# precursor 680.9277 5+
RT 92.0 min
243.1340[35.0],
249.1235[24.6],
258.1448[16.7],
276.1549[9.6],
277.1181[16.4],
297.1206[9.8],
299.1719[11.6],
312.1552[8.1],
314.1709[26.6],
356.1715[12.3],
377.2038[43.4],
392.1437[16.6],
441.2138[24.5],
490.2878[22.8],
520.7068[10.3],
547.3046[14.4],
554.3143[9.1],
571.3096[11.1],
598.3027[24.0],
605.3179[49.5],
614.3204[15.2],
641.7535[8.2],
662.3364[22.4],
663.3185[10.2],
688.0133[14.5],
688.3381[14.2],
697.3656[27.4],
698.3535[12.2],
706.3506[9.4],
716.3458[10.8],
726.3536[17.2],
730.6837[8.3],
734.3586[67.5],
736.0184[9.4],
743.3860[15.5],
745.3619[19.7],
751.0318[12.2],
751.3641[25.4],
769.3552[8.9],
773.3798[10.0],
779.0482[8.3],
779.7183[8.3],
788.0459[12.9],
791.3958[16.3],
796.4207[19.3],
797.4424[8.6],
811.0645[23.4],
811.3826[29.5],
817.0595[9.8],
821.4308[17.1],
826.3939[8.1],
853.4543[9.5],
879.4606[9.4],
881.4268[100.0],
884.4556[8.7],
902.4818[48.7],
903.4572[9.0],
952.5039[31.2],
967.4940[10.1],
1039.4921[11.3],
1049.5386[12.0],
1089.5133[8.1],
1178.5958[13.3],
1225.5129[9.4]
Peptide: LEAFHVVGVK(+58.01)PGFNNHEENGQSAFEDITEK
Confidence in the match: 0.60
Could also be: none close
Measured neutral mass: 3399.602 Da
Assigned peaks:
* 243.1340 = b2
* 249.1235 = internal FE-CO
* 258.1448 = y2-H2O
* 276.1549 = y2
* 277.1181 = internal FE
* 314.1709 = b3
* 356.1715 = internal AFH
* 377.2038 = y3
* 392.1437 = internal FED
* 441.2138 = y7^2
* 490.2878 = y4
* 598.3027 = b5
* 605.3179 = y5
* 688.3381 = b18^3
* 697.3656 = b6
* 716.3458 = y6-H2O
* 726.3536 = b19^3
* 734.3586 = y6
* 745.3619 = b20^3
* 788.0459 = b21^3
* 817.0595 = b22^3
* 853.4543 = b8
* 881.4268 = y7
* 967.4940 = b17^2
* 1039.4921 = y9

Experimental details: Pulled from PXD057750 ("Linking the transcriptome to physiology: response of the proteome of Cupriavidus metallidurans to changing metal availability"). The sample is from Cupriavidus metallidurans CH34. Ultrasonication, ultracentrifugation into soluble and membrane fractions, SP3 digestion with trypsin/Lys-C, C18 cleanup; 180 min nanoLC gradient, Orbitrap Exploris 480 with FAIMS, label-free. Sample conditions: medium: Tris-buffered mineral salt medium with sodium gluconate. The protease here was trypsin. Spectra from Orbitrap Exploris 480, fragmentation method HCD.